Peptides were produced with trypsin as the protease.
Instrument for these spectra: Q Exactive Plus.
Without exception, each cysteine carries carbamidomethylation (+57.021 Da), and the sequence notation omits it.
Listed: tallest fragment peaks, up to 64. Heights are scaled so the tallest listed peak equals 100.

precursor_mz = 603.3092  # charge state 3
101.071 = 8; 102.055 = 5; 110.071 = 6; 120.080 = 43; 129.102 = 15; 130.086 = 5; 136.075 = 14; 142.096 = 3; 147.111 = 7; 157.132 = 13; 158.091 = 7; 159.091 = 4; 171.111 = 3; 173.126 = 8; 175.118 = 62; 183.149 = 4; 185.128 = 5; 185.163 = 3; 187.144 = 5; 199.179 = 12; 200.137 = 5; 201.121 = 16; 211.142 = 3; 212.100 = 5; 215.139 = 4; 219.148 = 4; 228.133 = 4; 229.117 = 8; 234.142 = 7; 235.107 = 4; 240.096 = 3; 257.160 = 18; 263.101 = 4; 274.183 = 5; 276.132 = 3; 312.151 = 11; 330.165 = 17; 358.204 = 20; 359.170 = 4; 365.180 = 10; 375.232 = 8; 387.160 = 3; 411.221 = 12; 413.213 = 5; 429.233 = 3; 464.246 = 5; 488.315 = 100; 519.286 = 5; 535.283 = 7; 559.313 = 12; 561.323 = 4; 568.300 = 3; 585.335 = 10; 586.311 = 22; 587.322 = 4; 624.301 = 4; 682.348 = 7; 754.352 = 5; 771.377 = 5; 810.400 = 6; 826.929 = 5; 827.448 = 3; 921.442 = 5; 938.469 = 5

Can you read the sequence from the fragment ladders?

A neutral mass of 1806.906 Da follows from the precursor at m/z 603.3092 with charge 3+.

The y ladder begins at 19.018 (water plus a proton) and is read from the C-terminus:
y1 147.111: +128.093 = K
y2 234.142: +87.031 = S
y3 365.180: +131.038 = M
y4 464.246: +99.066 = V
y5 535.283: +71.037 = A
y6 682.348: +147.065 = F
y7 810.400: +128.052 = Q
y8 938.469: +128.069 = Q
Between the last y ion and the whole peptide (MH+): 869.44 = a gap of unknown composition

Start at 1.007 (a proton) and follow the b series from the N-terminus:
b2 185.128: +184.121 = possibly A + L/I
b4 413.213: +228.085 = possibly M + P, or N + N
b6 624.301: +211.088 = possibly N + P
b7 771.377: +147.076 = F

The complement of y 938.469 lies 99.07 from b 771.377: V

So far the sequence reads [184.121][228.085][211.088]FVQQFAVMSK, with masses in place of the unread parts.

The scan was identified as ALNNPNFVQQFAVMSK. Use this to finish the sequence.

184.121: AL, 184.121 by calculation
228.085: NN, 228.086 by calculation
211.088: PN, 211.096 by calculation
Its calculated mass is 1806.909 Da, and the precursor gives 1806.906.

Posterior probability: 99%
Fragment assignments:
120.080: imm(F)
129.102: y1-H2O
157.132: a2
365.180: y3
101.071: imm(Q)
682.348: y6
234.142: y2
147.111: y1
535.283: y5
810.400: y7
464.246: y4
130.086: y1-NH3
754.352: b7-NH3
771.377: b7
938.469: y8
519.286: y9++
413.213: b4
921.442: y8-NH3
185.128: b2
359.170: PNF internal
624.301: b6